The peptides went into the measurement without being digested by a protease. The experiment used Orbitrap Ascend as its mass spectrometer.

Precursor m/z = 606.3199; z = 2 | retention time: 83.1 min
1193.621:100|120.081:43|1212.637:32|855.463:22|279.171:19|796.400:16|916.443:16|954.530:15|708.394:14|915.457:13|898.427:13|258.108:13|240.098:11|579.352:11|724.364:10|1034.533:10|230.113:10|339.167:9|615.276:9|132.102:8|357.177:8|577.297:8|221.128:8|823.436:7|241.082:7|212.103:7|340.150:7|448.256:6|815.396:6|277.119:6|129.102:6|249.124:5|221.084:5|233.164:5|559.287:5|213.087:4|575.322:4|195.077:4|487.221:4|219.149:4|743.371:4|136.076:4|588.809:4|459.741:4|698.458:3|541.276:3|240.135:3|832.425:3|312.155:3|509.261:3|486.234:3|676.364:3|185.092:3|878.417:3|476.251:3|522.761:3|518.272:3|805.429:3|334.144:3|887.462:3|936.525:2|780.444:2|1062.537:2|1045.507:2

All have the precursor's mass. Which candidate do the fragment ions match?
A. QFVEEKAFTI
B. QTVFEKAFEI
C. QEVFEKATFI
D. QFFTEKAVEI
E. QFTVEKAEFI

Answer C: QEVFEKATFI.

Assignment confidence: near certain, 99%
Interpreted peaks:
- 120.081: imm F
- 132.102: y1
- 221.128: int TF-CO
- 230.113: a2
- 240.098: b2-H2O
- 241.082: b2-NH3
- 249.124: int TF
- 258.108: b2
- 277.119: int FE
- 279.171: y2
- 339.167: b3-H2O
- 340.150: b3-NH3
- 357.177: b3
- 448.256: int KATF
- 476.251: int FEKA
- 486.234: b4-H2O
- 487.221: b4-NH3
- 579.352: y5
- 615.276: b5-H2O
- 708.394: y6
- 743.371: b6-H2O
- 815.396: b7-NH3
- 832.425: b7
- 855.463: y7
- 915.457: b8-H2O
- 916.443: b8-NH3
- 936.525: y8-H2O
- 954.530: y8
- 1062.537: b9-H2O